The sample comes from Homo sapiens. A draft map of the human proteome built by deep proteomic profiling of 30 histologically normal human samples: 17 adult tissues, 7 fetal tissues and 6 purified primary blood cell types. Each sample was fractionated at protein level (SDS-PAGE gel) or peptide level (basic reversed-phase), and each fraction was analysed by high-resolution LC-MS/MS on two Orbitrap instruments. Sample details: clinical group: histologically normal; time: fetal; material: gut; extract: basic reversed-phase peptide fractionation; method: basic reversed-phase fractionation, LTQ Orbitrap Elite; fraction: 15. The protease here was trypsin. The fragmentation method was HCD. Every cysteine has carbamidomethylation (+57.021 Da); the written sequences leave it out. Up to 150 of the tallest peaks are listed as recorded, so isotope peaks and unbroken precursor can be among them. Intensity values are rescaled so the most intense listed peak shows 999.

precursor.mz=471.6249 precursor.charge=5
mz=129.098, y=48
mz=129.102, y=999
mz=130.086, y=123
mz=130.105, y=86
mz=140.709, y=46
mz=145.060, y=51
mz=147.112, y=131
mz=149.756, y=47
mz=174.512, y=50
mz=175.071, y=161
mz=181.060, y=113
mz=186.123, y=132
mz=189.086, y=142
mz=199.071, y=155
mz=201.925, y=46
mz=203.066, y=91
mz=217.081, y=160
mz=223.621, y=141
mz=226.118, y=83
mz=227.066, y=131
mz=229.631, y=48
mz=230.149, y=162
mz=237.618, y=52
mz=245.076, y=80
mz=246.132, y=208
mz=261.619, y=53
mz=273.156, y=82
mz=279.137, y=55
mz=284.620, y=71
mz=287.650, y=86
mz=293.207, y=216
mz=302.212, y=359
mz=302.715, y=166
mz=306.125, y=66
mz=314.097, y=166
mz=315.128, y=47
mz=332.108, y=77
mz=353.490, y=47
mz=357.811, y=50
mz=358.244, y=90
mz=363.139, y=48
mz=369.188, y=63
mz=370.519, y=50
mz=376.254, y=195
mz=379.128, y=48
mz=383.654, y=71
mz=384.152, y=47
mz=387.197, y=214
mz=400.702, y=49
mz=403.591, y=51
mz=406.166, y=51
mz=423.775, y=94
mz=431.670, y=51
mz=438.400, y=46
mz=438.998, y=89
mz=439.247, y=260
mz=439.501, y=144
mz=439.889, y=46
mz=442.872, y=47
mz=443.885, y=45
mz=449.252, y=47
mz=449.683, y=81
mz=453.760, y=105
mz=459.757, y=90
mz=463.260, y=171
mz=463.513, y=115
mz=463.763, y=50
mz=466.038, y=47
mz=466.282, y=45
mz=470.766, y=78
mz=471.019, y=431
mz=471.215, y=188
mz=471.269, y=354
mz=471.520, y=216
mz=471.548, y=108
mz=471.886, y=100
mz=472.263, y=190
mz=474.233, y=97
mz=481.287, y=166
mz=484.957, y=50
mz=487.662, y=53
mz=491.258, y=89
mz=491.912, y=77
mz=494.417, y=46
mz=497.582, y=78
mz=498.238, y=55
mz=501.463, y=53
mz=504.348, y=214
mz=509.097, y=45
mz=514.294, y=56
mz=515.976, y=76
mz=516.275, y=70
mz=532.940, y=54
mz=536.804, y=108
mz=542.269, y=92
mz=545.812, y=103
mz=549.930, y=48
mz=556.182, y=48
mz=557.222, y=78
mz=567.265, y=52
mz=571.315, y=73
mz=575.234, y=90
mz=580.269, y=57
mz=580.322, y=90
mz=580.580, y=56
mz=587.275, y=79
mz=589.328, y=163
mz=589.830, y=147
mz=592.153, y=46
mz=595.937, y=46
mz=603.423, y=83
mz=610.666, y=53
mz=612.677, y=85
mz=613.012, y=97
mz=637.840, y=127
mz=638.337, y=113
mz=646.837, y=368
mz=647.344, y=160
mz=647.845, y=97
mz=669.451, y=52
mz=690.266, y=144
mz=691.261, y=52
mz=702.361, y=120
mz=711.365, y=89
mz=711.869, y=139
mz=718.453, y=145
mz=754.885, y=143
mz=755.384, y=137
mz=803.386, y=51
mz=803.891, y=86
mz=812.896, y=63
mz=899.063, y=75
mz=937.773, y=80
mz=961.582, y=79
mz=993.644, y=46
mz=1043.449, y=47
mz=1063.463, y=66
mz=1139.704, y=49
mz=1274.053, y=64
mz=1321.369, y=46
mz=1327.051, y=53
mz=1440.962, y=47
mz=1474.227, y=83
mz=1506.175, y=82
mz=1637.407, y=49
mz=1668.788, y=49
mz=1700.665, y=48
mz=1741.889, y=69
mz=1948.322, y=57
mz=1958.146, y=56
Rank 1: SGKNSQEDSEDSEDKDVKTKK
Conf.: 99%
Other possibilities: none
Calculated monoisotopic mass: 2353.0881 Da | Source protein: Nuclear ubiquitous casein and cyclin-dependent kinase substrate 1 (NUCKS1, Q9H1E3) | Position in protein: 50-70 | Measured neutral mass: 2353.088 Da | Order not shown by the fragments: S1-G2, Q6-D8, T19-K20
Assignments: 147.11 [y1]; 376.25 [y3]; 504.35 [y4]; 603.42 [y5]; 302.21 [y5²⁺]; 718.45 [y6]; 423.78 [y7²⁺]; 961.58 [y8]; 481.29 [y8²⁺]; 545.81 [y9²⁺]; 589.33 [y10²⁺]; 646.84 [y11²⁺]; 711.37 [y12²⁺]; 754.89 [y13²⁺]; 145.06 [b2]; 273.16 [b3]; 387.20 [b4]; 474.23 [b5]; 237.62 [b5²⁺]; 129.10 [y1-H2O]; 130.09 [y1-NH3]; 358.24 [y3-H2O]; 293.21 [y5-H2O²⁺]; 536.80 [y9-H2O²⁺]; 580.32 [y10-H2O²⁺]; 637.84 [y11-H2O²⁺]; 702.36 [y12-H2O²⁺]; 803.39 [y14-H2O²⁺]; 803.89 [y14-NH3²⁺]; 369.19 [b4-H2O]; 314.10 [EDS-H2O internal]; 332.11 [EDS internal]; 130.11 [y1-H2O M+1]; 302.72 [y5²⁺ M+1]; 589.83 [y10²⁺ M+1]; 638.34 [y11-H2O²⁺ M+1]; 647.34 [y11²⁺ M+1]; 647.85 [y11²⁺ M+2]; 711.87 [y12²⁺ M+1]; 755.38 [y13²⁺ M+1]